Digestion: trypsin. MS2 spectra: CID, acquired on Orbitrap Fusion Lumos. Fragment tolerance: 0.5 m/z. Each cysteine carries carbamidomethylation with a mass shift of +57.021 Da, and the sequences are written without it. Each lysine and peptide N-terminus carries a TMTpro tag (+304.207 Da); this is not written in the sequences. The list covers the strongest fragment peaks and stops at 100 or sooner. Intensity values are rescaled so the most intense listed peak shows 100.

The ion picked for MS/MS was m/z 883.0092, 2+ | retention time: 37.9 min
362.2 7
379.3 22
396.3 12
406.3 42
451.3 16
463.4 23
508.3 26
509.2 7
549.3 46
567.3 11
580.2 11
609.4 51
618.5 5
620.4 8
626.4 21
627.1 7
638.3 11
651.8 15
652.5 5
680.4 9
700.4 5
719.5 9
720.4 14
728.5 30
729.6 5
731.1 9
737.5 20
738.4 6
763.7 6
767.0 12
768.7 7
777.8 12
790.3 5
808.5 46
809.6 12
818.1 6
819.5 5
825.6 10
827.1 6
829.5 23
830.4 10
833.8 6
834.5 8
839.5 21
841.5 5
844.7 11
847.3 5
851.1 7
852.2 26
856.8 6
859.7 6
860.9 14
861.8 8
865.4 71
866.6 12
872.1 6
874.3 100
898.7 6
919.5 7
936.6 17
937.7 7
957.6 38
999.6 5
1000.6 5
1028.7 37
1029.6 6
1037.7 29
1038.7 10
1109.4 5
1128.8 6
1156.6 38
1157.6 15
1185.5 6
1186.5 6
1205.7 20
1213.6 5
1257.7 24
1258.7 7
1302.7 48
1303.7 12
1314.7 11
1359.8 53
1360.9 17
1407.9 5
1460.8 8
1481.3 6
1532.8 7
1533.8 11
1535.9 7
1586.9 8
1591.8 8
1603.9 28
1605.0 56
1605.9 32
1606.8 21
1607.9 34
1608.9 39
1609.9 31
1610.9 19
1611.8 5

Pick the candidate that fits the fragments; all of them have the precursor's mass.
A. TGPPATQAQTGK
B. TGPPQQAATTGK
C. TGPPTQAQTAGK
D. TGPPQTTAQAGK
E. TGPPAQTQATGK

TGPPATQAQTGK, labeled A.

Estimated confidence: very strong, 99%
Peak assignments:
451.3: y1
508.3: y2
609.4: y3
737.5: y4
808.5: y5
936.6: y6
1037.7: y7
1205.7: y9
1302.7: y10
1359.8: y11
680.4: y11^2
406.3: b1
463.4: b2
728.5: b5
829.5: b6
957.6: b7
1028.7: b8
1156.6: b9
1257.7: b10
1314.7: b11
719.5: y4-H2O
720.4: y4-NH3
919.5: y6-NH3
700.4: a5
1000.6: a8
874.3: parent-H2O^2
509.2: y2 M+1
729.6: b5 M+1
738.4: y4 M+1
809.6: y5 M+1
830.4: b6 M+1
937.7: y6 M+1
1029.6: b8 M+1
1038.7: y7 M+1
1157.6: b9 M+1
1258.7: b10 M+1
1303.7: y10 M+1
1360.9: y11 M+1